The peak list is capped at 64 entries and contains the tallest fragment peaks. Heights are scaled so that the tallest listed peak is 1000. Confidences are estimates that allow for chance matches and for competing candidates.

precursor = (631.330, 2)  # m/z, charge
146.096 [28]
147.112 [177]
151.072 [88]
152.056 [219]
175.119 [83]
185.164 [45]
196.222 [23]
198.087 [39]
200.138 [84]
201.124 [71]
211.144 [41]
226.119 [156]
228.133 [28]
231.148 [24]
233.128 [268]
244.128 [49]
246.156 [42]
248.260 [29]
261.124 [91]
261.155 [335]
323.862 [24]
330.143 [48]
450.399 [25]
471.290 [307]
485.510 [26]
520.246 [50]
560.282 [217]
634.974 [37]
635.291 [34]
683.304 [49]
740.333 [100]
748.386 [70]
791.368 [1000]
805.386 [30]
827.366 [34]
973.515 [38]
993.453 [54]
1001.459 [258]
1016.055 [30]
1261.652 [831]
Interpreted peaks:
  147.112 y1 +K
  261.155 y2 +N
  471.290 y4 +PI
  791.368 b7
  244.128 y2-17
  1261.652 precursor
Shortlist:
- REVFSGDPINK, probability 0.90
PTMs: none
Backbone bonds with an ion: 3 of 10
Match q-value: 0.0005
Source protein: HEAT repeat-containing protein 1 homolog (toe-1, Q23495)
Precursor neutral mass: 1260.645 Da

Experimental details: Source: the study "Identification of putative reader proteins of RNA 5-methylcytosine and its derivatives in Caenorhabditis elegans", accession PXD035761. Organism(s): Caenorhabditis elegans. Sample conditions: material: whole worm lysate, RNA bait pulldown; time: gravid adult; medium: NGM plates with E. coli HB101. Protease: trypsin. Measured on Q Exactive. Where isotope peaks gave a fragment's charge, it was converted to its singly charged m/z.